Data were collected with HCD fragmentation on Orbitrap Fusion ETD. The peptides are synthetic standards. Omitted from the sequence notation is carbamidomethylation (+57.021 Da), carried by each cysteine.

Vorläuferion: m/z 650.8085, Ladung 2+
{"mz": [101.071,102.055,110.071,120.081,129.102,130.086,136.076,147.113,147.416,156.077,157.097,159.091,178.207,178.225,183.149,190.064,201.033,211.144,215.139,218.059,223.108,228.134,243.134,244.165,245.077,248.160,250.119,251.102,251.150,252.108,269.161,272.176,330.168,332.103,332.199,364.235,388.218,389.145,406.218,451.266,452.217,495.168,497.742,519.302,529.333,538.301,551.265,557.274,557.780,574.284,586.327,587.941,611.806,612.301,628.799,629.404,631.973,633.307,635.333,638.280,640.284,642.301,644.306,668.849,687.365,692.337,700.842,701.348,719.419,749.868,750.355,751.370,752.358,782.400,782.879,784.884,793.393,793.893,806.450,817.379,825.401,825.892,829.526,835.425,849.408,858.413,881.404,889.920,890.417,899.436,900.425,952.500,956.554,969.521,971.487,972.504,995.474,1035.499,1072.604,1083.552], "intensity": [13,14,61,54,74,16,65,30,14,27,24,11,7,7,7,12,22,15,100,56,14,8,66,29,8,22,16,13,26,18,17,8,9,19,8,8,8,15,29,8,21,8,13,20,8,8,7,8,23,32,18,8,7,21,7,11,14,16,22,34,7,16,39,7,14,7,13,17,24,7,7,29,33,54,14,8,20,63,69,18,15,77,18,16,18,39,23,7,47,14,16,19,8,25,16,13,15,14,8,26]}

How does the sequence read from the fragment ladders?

The precursor ion (m/z 650.8085, charge 2+) has a neutral mass of 1299.602 Da.

Reading the y ions from the C-terminus, with water plus a proton (19.018) as the start:
y1 156.077: +137.059 = H
y2 269.161: +113.084 = L/I
y3 406.218: +137.057 = H
y4 519.302: +113.084 = L/I
y6 719.419: +200.117 = possibly L/I + S, or T + V
y7 806.450: +87.031 = S
y8 969.521: +163.071 = Y
y9 1083.552: +114.031 = N
Subtracting the last y ion from MH+: 217.06 = possibly C(+57.02) + G

Reading from the N-terminal end, the b series starts at a proton (1.007):
b2 218.059: +217.052 = possibly C(+57.02) + G
b3 332.103: +114.044 = N
b4 495.168: +163.065 = Y

Partial sequence: (217.052 Da)NYS(200.117 Da)LHLH. L = Leu or Ile.

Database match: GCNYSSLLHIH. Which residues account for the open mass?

217.052: GC[Carbamidomethyl], 217.052 by calculation
200.117: SL, 200.116 by calculation
Peptide mass: 1299.603 Da (calculated).

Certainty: 99%
Annotated peaks: 156.077 y1, 269.161 y2, 406.218 y3, 519.302 y4, 719.419 y6, 806.450 y7, 969.521 y8, 1083.552 y9, 218.059 b2, 332.103 b3, 495.168 b4, 251.150 y2-H2O, 190.064 a2, 642.301 p-NH3(2+), 364.235 LLH internal, 451.266 SLLH internal, 110.071 imm H, 136.076 imm Y